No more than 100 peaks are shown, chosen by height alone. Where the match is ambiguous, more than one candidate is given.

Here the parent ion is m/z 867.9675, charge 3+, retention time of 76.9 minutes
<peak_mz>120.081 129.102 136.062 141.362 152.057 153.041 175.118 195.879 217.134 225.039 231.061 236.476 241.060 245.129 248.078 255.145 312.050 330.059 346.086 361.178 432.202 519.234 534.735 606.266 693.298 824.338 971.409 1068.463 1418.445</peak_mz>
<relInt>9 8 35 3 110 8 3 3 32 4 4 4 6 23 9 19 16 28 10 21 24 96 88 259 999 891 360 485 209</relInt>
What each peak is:
| m/z | ion |
|---|---|
| 175.118 | y(1) +R |
| 432.202 | y(3) +C[Carbamidomethyl]P |
| 519.234 | y(4) +S |
| 606.266 | y(5) +S |
| 693.298 | y(6) +S |
| 824.338 | y(7) +M |
| 971.409 | y(8) +F |
| 1068.463 | y(9) +P |
| 534.735 | y(9)^2 |
| 255.145 | y(2)-17 |
| 129.102 | a(2) |
| 217.134 | PF-28 internal |
| 231.061 | DD internal |
| 245.129 | PF internal |
| 346.086 | DDD internal |
| 120.081 | F immonium |
ID: GVDFES[Phospho]DEDDDDDPFMSSSC[Carbamidomethyl]PR, probability 90%
Precursor mass error: -1.0 ppm
Intensity explained: 88%
Bond coverage: 8 of 21
Source protein: Double-strand break repair protein MRE11 (Mre11, Q61216)
Residues: 681-702
Species: Mus musculus
Measured neutral mass: 2600.881 Da
Order not fixed by the main ion series: G1-D13, C20-P21

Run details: Organism: Mus musculus. The study asks how beta3-integrin on mural cells (pericytes) controls paracrine crosstalk with tumor cells. Phosphoproteomes were compared between wild-type and beta3-integrin-null pericytes, and between B16F0 melanoma cells treated for 24 hours with conditioned medium from wild-type or beta3-integrin-null pericytes. Recorded for this sample: extract: TiO2 phosphopeptide enrichment. Proteolytic enzyme: trypsin. Data were collected on Q Exactive Plus.